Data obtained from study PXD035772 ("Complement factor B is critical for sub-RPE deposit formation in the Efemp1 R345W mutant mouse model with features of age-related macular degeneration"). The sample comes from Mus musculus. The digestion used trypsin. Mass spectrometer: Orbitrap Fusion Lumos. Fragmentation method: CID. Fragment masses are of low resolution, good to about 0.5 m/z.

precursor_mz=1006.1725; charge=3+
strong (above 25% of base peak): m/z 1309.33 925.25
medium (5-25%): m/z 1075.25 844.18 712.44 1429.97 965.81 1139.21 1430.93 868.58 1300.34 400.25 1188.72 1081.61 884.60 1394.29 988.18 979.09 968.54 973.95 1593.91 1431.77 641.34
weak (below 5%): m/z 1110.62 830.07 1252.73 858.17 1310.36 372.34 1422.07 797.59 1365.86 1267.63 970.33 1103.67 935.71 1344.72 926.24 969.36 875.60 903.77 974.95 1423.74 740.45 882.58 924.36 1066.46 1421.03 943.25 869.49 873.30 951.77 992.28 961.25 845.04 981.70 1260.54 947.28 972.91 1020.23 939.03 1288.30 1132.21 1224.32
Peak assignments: y10 882.58, y13 +AGA 1081.61, y15 +GE 1267.63, y16 +R 1423.74, y25²⁺ 1075.25, y26²⁺ +A 1110.62, y27²⁺ +G 1139.21, y29²⁺ +AV 1224.32, y30²⁺ +G 1252.73, y32²⁺ +IP[Oxidation] 1365.86, b6 740.45, b8 +GA 868.58, b17 1593.91, b18²⁺ +R 875.60, b20²⁺ +GE 968.54, b24²⁺ 1103.67, b25²⁺ +G 1132.21, b28²⁺ +P[Oxidation]SG 1260.54, b30²⁺ +PA 1344.72, a2 372.34, y16²⁺ or a6 712.44, b29-H2O²⁺ or y31-H2O²⁺ 1300.34, y31²⁺ or b29²⁺ 1309.33, b8 isotope 869.49
Best hit: [TMT6plex]-GIP[Oxidation]GAVGAP[Oxidation]GPAGASGDRGEAGAAGP[Oxidation]SGPAGPR [very low]; alternatively [TMT6plex]-GIP[Oxidation]GAVGAP[Oxidation]GPAGASGDRGEAGAAGPSGPAGP[Oxidation]R [very low]; alternatively [TMT6plex]-GIP[Oxidation]GAVGAP[Oxidation]GPAGASGDRGEAGAAGPSGP[Oxidation]AGPR [very low]
Same sequence; the site is what is uncertain.
Neutral mass: 3015.496 Da